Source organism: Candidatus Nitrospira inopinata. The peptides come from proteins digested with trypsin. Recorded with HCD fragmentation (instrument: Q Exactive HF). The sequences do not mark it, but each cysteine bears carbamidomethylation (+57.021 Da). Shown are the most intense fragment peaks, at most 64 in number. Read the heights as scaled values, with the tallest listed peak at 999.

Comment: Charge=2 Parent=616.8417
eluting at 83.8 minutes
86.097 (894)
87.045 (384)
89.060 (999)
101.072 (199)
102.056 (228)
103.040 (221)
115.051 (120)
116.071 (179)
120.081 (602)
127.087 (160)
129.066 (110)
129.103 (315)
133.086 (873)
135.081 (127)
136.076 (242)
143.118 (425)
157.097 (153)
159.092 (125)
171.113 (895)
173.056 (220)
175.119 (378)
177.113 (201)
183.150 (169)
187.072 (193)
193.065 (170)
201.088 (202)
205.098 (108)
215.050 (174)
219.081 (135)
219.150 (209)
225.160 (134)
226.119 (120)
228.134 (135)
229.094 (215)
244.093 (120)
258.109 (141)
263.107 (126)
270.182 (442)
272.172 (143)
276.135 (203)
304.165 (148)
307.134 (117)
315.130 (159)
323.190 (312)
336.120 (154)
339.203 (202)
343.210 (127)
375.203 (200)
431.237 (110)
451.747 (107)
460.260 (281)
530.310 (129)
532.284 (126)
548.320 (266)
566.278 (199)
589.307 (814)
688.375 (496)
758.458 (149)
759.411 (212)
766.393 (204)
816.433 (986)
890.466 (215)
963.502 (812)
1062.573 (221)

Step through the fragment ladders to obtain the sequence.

The precursor's neutral mass is 1231.669 Da, given m/z 616.8417 and charge 2+.

The y-ion series, read from the C-terminus, with a start of 19.018 (water plus a proton):
y1 175.119: +156.101 = R
y? 431.237: +256.118 = a mass that would fit Q + Q
y? 532.284: +101.047 = T
y? 589.307: +57.023 = G
y? 688.375: +99.068 = V
y? 759.411: +71.036 = A
y? 816.433: +57.022 = G
y? 963.502: +147.069 = F
y? 1062.573: +99.071 = V
MH+ exceeds the last y ion by 170.10, corresponding to maybe A + V, or G + L/I; order not shown

b ladder as read from the N-terminus, with a proton (1.007) as the base:
b2 171.113: +170.106 = maybe A + V, or G + L/I; order not shown
b3 270.182: +99.069 = V

Result: [170.106]VFGAVGT[256.118]R, incomplete where a mass is shown.

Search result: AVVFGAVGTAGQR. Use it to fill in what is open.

Gap 170.106 -> AV (170.106)
Gap 256.118 -> AGQ (256.117)
Peptide mass: 1231.667 Da (calculated).

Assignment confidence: 99%
Explained peaks: 175.119 y1, 431.237 y4, 532.284 y5, 589.307 y6, 688.375 y7, 759.411 y8, 816.433 y9, 963.502 y10, 1062.573 y11, 171.113 b2, 270.182 b3, 143.118 a2, 228.134 int GAV, 276.135 int FGA, 304.165 int VFG, 375.203 int VFGA, 101.072 imm. Q, 120.081 imm. F